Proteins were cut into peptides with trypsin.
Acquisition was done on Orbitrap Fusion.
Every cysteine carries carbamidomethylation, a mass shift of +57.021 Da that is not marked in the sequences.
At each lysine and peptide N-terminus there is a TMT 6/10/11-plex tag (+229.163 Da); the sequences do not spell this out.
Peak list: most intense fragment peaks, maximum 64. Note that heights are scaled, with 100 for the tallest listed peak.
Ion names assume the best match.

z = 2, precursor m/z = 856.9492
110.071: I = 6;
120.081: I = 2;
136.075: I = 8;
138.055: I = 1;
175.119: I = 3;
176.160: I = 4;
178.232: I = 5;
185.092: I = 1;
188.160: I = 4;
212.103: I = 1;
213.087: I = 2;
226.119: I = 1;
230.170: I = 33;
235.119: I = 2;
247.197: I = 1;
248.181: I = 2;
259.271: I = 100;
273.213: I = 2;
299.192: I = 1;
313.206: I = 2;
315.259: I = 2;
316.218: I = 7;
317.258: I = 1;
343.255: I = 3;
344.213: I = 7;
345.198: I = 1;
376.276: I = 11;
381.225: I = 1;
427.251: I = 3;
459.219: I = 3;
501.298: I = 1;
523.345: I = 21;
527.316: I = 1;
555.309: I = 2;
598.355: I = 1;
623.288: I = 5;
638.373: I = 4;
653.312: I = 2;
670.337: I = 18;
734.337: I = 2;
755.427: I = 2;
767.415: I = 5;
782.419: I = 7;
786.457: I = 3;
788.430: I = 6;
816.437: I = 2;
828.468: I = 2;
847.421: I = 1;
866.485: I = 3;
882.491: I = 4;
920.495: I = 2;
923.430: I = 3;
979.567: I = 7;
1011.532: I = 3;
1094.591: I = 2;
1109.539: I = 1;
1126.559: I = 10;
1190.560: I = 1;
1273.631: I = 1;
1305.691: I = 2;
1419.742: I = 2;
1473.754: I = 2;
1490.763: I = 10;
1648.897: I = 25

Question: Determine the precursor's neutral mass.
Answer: The neutral mass is 1711.884 Da, from (m/z − 1.00728) × 2.

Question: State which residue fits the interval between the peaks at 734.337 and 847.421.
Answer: It works out to 113.084, which fits leucine or isoleucine (L/I) (residue mass 113.084).

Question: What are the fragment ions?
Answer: y(1) 376.276; y(2) 523.345; y(3) 638.373; y(4) 767.415; y(5) 866.485; y(6) 979.567; y(7) 1094.591; b(1) 344.213; b(4) 734.337; b(5) 847.421; b(8) 1190.560; y(9)-CH4SO 1305.691; b(2)-CH4SO 427.251; b(3)-CH4SO 555.309; b(4)-CH4SO 670.337; b(6)-CH4SO 882.491; b(7)-CH4SO 1011.532; b(8)-CH4SO 1126.559; b(9)-CH4SO 1273.631; a(1) 316.218; imm(F) 120.081; tag ion 230.170

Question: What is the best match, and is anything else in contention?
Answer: NM[+15.9949]QDLVEDFK
Assignment confidence: confident, 99%

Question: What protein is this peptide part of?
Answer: Keratin, type II cytoskeletal 5 (KRT5, P13647, Homo sapiens), residues 246 to 255.

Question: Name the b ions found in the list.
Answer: b1, b4, b5 and b8.

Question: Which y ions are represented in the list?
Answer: y1, y2, y3, y4, y5, y6 and y7.